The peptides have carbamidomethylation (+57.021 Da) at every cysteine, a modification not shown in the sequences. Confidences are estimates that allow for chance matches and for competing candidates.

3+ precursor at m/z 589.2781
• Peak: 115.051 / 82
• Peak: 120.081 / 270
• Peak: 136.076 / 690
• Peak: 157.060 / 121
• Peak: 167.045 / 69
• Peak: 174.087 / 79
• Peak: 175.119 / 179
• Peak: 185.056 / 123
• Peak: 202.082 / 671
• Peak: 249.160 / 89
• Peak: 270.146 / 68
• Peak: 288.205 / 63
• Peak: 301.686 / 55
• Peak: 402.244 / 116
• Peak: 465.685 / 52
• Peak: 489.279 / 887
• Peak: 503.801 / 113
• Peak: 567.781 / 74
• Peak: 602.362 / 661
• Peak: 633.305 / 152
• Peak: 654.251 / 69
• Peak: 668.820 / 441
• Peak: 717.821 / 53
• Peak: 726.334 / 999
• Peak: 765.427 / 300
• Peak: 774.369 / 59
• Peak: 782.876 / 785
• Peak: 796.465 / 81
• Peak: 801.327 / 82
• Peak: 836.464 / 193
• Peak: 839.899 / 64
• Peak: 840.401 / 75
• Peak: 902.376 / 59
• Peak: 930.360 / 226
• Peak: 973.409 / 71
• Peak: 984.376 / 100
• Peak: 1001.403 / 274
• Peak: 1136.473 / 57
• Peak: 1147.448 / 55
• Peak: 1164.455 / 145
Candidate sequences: {"SNIDAMFEAYISNLR, carrying a sodium ion in place of a proton (+21.982 Da) at an undetermined site": "high, 90%"}
Assigned peaks:
175.119 y1
288.205 y2
402.244 y3
489.279 y4
602.362 y5
301.686 y5^2
765.427 y6
836.464 y7
567.781 y9^2
633.305 y10^2
668.820 y11^2
726.334 y12^2
782.876 y13^2
839.899 y14^2
202.082 b2
930.360 b8
1001.403 b9
1164.455 b10
717.821 y12-17^2
774.369 y13-17^2
185.056 b2-17
984.376 b9-17
1147.448 b10-17
174.087 a2
973.409 a9
1136.473 a10
120.081 immonium F
136.076 immonium Y
840.401 y14^2 iso1

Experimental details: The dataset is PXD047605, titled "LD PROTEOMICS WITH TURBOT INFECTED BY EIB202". The sample was sourced from Scophthalmus maximus. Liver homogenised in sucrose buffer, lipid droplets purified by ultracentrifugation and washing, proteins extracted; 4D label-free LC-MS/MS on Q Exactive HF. Recorded for this sample: material: liver lipid droplets; time: 48 hours post-injection; treatment: PBS injection (control). The protease here was trypsin. The measurements used Q Exactive HF as the mass spectrometer and HCD for fragmentation.